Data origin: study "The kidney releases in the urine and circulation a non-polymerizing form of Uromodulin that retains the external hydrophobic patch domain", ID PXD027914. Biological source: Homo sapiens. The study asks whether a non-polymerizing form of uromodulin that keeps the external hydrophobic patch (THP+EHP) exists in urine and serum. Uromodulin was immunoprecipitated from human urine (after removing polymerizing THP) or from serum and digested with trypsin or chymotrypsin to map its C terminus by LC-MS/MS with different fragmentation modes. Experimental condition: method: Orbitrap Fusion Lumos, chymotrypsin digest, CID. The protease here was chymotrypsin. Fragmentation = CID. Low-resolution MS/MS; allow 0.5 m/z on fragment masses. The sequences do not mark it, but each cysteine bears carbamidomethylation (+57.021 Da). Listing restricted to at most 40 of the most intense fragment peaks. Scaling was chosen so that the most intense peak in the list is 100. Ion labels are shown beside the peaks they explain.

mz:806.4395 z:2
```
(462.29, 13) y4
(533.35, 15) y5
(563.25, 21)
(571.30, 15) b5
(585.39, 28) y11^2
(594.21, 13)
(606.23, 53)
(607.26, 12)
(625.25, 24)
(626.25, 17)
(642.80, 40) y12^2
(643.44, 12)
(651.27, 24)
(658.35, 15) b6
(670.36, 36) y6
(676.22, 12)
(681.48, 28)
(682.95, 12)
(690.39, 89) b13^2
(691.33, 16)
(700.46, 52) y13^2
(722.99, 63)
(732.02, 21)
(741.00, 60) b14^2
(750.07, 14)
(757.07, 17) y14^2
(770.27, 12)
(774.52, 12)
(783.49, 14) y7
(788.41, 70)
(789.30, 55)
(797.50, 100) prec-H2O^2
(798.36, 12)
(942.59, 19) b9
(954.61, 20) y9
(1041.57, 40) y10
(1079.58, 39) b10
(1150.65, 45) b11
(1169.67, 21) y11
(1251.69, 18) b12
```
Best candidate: VIDDKSGNIHATKTL
Confidence: very strong
Alternative assignments: none
Calculated mass: 1610.8628 Da
Precursor error: +1.0 ppm
Bond coverage: 13 of 14
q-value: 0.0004
Protein match: Cadherin-11 (CDH11, P55287)
Residues: 102-116
Protein's organism: Homo sapiens
Neutral mass: 1610.864 Da